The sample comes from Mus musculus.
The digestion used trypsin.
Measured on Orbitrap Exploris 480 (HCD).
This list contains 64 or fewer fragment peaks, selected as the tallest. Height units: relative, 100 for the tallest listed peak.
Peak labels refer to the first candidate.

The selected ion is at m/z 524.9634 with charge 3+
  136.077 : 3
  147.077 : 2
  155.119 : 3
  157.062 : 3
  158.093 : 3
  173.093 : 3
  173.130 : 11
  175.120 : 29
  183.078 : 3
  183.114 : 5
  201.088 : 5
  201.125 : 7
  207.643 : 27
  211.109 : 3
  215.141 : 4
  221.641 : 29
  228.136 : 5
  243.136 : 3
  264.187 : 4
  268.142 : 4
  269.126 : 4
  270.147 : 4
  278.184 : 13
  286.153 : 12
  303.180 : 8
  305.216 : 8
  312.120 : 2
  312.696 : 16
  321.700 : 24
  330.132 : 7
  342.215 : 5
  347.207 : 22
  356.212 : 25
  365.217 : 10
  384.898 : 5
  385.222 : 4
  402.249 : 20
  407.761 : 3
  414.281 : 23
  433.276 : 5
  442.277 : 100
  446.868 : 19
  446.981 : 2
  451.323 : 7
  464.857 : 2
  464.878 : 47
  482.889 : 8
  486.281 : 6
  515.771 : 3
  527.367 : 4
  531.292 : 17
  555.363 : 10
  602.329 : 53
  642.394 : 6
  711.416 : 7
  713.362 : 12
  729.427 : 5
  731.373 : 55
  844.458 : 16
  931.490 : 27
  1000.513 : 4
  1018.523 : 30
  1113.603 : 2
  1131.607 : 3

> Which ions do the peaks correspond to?
175.120 -> y(1); 303.180 -> y(2); 402.249 -> y(3); 531.292 -> y(4); 602.329 -> y(5); 731.373 -> y(6); 844.458 -> y(7); 931.490 -> y(8); 1018.523 -> y(9); 1131.607 -> y(10); 442.277 -> b(1); 221.641 -> b(1)^2+; 555.363 -> b(2); 278.184 -> b(2)^2+; 642.394 -> b(3); 321.700 -> b(3)^2+; 729.427 -> b(4); 365.217 -> b(4)^2+; 486.281 -> b(6)^2+; 158.093 -> y(1)-17; 286.153 -> y(2)-17; 385.222 -> y(3)-17; 713.362 -> y(6)-18; 1000.513 -> y(9)-18; 1113.603 -> y(10)-18; 312.696 -> b(3)-18^2+; 711.416 -> b(4)-18; 356.212 -> b(4)-18^2+; 414.281 -> a(1); 527.367 -> a(2); 173.093 -> int EA-28; 173.130 -> int LS-28; 183.078 -> int EA-18; 183.114 -> int LS-18; 201.088 -> int EA; 201.125 -> int LS; 215.141 -> int LE-28; 228.136 -> int VQ; 243.136 -> int LE; 312.120 -> int EAE-18; 330.132 -> int EAE; 305.216 -> whole tag

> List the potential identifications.
[+304.2071]-HLSSLEAEVQR (0.99)

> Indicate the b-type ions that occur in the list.
b1, b2, b3, b4 and b6.

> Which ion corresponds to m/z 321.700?
The ion observed at m/z 321.700 is b(3)^2+. It represents the first 3 residues (HLS), charge 2+.